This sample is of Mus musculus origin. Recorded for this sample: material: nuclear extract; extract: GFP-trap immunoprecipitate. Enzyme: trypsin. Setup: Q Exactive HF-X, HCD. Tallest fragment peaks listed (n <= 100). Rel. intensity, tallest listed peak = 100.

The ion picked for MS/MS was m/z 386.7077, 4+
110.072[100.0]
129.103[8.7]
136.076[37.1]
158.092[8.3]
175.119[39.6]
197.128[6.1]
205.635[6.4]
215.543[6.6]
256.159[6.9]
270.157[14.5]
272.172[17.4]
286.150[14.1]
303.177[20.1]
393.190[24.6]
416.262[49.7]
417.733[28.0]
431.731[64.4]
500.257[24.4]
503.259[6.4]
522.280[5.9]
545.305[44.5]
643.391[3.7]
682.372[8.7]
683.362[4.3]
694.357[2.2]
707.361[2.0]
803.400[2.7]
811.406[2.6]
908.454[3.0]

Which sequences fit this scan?
RPREPPEHELQR (0.99)

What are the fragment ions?
Imm-H (110.072); b7^2 (431.731); y3 (416.262); y4 (545.305); y1 (175.119); b8^2 (500.257); y2 (303.177); b4^2 (270.157); y2-NH3 (286.150); y1-NH3 (158.092); y8^2 (503.259); b3^2 (205.635); b4-NH3 (522.280); y7 (908.454); y6 (811.406); y11^2 (694.357)

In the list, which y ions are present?
y1, y2, y3, y4, y6, y7, y8 and y11.